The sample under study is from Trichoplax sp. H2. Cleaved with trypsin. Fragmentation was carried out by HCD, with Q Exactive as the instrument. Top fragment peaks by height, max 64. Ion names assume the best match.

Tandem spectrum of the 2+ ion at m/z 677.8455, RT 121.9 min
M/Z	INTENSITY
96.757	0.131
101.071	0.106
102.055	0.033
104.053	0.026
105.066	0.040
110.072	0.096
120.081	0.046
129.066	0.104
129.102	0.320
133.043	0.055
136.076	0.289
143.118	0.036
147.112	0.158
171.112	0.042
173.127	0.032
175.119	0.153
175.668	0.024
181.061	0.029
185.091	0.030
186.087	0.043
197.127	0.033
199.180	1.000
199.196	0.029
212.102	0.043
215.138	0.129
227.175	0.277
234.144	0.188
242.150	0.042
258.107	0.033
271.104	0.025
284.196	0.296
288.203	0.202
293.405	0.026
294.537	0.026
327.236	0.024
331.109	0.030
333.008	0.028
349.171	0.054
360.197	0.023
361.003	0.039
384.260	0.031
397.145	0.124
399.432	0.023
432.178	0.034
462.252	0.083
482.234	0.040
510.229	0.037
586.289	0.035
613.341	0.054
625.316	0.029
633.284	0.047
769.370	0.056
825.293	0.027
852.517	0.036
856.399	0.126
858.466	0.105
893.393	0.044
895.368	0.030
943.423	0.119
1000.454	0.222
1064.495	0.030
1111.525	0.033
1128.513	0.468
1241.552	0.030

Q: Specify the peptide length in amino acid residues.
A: Number of residues: 14.

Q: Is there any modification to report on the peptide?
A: No, none to report.

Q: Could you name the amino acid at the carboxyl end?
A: The residue is lysine (K).

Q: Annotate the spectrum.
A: a2 = 199.18, y12 = 1128.51, y1-H2O = 129.10, b3 = 284.20, Imm-Y = 136.08, b2 = 227.18, y10 = 1000.45, y2 = 234.14, y1 = 147.11, y8 = 856.40, GA-CO internal = 101.07, GA internal = 129.07, y4 = 462.25, y7 = 769.37, y3 = 349.17, GAG internal = 186.09, LG internal = 171.11, LGA internal = 242.15, LG-CO internal = 143.12, y5 = 625.32

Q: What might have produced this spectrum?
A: ILGAGSSGSYIDSK
Probability correct: 0.99

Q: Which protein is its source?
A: TNFR-Cys domain-containing protein (TRIADDRAFT_51343, B3RIJ8, Trichoplax adhaerens), residues 7515 to 7528.

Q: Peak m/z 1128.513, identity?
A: The annotation at m/z 1128.513 is y12, which stands for the last 12 residues (GAGSSGSYIDSK), charge 1+.

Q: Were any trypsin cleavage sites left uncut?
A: Missed sites: 0.